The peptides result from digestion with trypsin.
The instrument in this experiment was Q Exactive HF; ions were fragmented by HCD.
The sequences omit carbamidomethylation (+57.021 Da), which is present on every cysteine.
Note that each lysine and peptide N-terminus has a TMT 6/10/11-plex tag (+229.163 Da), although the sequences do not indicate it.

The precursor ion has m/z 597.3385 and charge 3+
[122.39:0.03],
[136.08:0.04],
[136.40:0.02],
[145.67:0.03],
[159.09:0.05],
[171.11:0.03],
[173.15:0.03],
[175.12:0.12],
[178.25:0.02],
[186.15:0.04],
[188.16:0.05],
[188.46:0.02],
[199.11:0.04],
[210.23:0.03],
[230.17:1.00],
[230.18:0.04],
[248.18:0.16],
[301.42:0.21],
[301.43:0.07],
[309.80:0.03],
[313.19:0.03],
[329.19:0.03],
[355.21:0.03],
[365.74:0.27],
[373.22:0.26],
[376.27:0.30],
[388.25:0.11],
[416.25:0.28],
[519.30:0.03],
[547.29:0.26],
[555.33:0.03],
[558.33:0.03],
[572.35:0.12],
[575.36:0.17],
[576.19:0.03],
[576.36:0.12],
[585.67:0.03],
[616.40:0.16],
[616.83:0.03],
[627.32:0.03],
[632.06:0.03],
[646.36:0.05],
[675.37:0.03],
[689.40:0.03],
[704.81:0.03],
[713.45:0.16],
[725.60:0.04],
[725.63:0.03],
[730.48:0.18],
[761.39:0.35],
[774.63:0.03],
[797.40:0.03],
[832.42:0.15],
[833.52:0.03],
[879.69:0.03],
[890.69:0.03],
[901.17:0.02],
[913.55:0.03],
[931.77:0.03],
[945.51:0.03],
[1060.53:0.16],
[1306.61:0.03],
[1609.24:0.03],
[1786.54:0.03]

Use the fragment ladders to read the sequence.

In neutral form, the 3+ precursor at m/z 597.3385 has a mass of 1788.994 Da.

The b ions, taken from the N-terminus, build up from a proton (1.007):
b1 416.25: +415.24 = W with the terminal +229.16
b2 547.29: +131.04 = M
b3 646.36: +99.07 = V
b4 761.39: +115.03 = D
b5 832.42: +71.03 = A
b6 945.51: +113.09 = L/I
b7 1060.53: +115.02 = D
Between the last b ion and the whole peptide (MH+ - H2O): 711.46 = a gap, left open

These steps get as far as WMVDALD[711.46 Da], leaving the gaps open. Any L could be I.

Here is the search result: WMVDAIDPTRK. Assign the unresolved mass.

711.46 = PTRK[TMT6plex] (calculated 711.459)
Whole peptide: calculated 1788.996 Da, measured 1788.994.

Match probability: 99%
Peaks accounted for: whole tag at 230.17, b4 at 761.39, y1 at 376.27, b1 at 416.25, y4^2 at 365.74, b2 at 547.29, y4 at 730.48, y3-NH3 at 616.40, b7 at 1060.53, y4-NH3 at 713.45, b5 at 832.42, a1 at 388.25, Imm-W at 159.09, b3 at 646.36, int PT at 199.11, int PTR at 355.21, a2 at 519.30, int PT-CO at 171.11, b6 at 945.51